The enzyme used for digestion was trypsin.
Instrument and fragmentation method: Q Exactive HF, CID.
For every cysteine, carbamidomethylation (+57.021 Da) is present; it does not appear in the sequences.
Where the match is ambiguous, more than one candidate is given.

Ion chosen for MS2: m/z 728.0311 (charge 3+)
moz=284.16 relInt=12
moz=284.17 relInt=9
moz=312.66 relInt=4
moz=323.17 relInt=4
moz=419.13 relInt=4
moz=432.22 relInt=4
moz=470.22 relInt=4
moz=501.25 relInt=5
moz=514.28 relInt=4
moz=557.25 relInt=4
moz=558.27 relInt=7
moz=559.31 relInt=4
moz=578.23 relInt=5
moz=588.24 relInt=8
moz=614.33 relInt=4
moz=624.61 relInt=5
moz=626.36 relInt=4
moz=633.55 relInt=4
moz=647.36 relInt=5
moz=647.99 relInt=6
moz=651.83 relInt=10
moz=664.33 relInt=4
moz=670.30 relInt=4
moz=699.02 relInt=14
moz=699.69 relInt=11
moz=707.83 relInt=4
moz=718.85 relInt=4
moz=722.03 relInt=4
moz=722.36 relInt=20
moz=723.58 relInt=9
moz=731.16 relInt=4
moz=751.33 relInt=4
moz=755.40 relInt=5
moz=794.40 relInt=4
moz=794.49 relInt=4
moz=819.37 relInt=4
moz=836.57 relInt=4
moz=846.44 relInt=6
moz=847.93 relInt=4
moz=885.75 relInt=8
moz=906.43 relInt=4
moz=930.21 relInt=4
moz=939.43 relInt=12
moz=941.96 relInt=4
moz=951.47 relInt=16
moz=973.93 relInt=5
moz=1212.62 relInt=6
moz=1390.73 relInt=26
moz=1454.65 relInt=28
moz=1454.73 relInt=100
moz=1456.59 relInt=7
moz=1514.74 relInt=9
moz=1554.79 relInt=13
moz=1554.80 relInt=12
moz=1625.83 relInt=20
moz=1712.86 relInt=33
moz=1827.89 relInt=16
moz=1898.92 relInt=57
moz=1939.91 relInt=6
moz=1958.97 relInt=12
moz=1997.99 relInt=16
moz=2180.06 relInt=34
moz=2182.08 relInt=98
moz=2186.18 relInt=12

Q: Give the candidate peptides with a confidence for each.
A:
#1 SPVADSAGWVDVDKETLQHK (high)

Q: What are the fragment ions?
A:
284.16: b3
284.17: y2
470.22: b5
557.25: b6
626.36: y5
699.02: y19^3
722.03: precursor-H2O^3
722.36: precursor-NH3^3
755.40: y6
847.93: y15-H2O^2
1212.62: y10
1554.79: y13
1625.83: y14
1712.86: y15
1827.89: y16
1898.92: b18
1997.99: y18
2182.08: precursor